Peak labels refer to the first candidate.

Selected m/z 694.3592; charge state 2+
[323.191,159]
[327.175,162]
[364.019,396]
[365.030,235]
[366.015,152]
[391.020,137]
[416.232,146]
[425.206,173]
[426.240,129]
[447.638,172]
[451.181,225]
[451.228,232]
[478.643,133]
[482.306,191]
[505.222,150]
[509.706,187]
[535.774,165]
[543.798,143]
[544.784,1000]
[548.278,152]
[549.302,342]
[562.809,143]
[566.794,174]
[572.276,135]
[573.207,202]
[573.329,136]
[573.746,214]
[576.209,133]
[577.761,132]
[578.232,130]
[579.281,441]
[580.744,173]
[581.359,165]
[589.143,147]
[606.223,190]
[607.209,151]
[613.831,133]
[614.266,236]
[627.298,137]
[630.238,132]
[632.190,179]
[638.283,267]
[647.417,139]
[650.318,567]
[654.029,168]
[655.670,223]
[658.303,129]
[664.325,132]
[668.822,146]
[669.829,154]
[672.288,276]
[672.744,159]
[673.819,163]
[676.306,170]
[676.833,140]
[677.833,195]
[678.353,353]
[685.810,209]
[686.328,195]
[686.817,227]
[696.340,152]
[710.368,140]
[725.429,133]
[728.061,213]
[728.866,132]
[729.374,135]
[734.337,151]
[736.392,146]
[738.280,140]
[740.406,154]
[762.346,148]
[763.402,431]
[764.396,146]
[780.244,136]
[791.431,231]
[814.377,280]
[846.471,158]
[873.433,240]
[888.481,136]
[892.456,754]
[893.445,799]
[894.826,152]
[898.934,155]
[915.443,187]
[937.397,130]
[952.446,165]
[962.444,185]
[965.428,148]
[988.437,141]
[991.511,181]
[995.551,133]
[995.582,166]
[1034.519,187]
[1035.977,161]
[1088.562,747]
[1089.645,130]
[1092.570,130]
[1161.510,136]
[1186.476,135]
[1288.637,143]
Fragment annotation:
451.228,y3
535.774,y9-18^2+
544.784,y9^2+
579.281,y4
650.318,y5
763.402,y6
991.511,y8
1088.562,y9
1288.637,y11
Candidates, best first:
1) VAEPVELAQEFR (0.99)
Calculated monoisotopic mass: 1386.7143 Da; Matched intensity: 19%; Bond coverage: 7 of 11; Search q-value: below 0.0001; Neutral mass: 1386.704 Da

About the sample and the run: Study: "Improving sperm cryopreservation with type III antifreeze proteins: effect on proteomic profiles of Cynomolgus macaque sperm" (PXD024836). Enzyme: trypsin. The spectra were recorded on timsTOF Pro.